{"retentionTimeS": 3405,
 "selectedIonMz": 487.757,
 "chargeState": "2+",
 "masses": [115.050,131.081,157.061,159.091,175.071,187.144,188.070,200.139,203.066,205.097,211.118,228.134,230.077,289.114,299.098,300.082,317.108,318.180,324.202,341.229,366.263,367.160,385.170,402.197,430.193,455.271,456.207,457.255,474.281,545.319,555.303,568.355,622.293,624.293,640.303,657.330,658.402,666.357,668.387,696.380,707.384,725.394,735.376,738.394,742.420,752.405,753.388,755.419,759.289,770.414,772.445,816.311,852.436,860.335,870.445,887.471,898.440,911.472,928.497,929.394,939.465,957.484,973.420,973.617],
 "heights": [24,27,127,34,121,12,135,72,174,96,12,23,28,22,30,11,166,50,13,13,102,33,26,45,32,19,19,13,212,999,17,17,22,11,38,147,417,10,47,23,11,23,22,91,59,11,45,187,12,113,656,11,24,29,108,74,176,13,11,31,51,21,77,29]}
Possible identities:
#1 SDNLARLW 0.99
Modified residues: none
Molecular formula: C43H67N13O13
Source protein: Target of rapamycin complex subunit LST8 (MLST8, Q9BVC4)
Observed mass: 973.499 Da
Fragment matches: 159.091: immonium W, 175.071: a2, 200.139: int NL-CO, 203.066: b2, 205.097: y1, 228.134: int NL, 230.077: int DN, 289.114: a3, 299.098: b3-H2O, 300.082: b3-NH3, 317.108: b3, 318.180: y2, 341.229: int LAR, 402.197: a4, 430.193: b4, 455.271: int NLAR, 457.255: y3-NH3, 474.281: y3, 545.319: y4, 640.303: b6-NH3, 657.330: b6, 658.402: y5, 742.420: a7, 752.405: b7-H2O, 753.388: b7-NH3, 755.419: y6-NH3, 770.414: b7, 772.445: y6, 870.445: y7-NH3, 887.471: y7

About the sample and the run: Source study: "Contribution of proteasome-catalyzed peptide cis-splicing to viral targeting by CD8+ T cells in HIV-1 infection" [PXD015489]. Organism: Homo sapiens. Experimental condition: strain: C8166; material: T cell line cells; treatment: HIV-1 IIIB infection; extract: HLA class I-bound peptides (W6/32 immunoprecipitation). The analysis was done without digesting the sample with a protease. Note that the instrument was Orbitrap Fusion Lumos.